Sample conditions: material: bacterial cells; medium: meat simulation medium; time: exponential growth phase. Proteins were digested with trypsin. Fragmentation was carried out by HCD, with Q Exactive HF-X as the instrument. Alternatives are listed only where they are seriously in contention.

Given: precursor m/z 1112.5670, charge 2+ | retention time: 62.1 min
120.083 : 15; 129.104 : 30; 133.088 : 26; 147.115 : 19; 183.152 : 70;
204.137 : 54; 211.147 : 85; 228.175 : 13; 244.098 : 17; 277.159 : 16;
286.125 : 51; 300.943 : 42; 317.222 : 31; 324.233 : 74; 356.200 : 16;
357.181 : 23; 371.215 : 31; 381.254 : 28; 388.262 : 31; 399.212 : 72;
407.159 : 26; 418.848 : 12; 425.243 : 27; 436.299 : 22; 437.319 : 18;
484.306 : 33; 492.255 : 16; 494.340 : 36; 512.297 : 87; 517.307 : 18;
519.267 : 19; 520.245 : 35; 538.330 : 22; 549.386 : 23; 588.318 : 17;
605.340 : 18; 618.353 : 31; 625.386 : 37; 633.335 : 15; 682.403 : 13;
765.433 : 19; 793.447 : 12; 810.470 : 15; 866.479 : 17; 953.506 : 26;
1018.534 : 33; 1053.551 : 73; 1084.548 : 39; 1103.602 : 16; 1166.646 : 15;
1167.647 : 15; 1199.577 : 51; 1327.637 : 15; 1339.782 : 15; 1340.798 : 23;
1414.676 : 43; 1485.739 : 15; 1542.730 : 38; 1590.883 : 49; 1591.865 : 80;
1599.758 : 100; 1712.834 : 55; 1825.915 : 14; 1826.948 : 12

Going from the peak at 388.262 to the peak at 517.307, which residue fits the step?
gap=129.045; residue=glutamate (E); residue mass=129.043

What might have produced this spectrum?
GMPIILGGASQN[+0.9840]MSTFTEAIGK
Reliability: confident, 99%

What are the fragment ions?
- immonium F, 120.083
- y1-H2O, 129.104
- y1, 147.115
- internal PI-CO, 183.152
- y2, 204.137
- internal PI, 211.147
- internal QN[+0.9840], 244.098
- b3, 286.125
- y3, 317.222
- internal PII, 324.233
- a4, 371.215
- y4, 388.262
- b4, 399.212
- internal PIIL, 437.319
- internal PIILG, 494.340
- b5, 512.297
- y5, 517.307
- y6, 618.353
- b6, 625.386
- b7, 682.403
- y7, 765.433
- b9, 810.470
- y8, 866.479
- y9, 953.506
- y20 2+, 1018.534
- y10, 1084.548
- y11, 1199.577
- y12, 1327.637
- y13, 1414.676
- y15, 1542.730
- y16, 1599.758
- y17, 1712.834
- y18, 1825.915

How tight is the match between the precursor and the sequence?
The calculated m/z equals 1112.5530; accordingly, the error equals +12.5 ppm.

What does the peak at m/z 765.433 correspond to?
m/z 765.433 is identified as y7, representing the last 7 residues (FTEAIGK), charge 1+.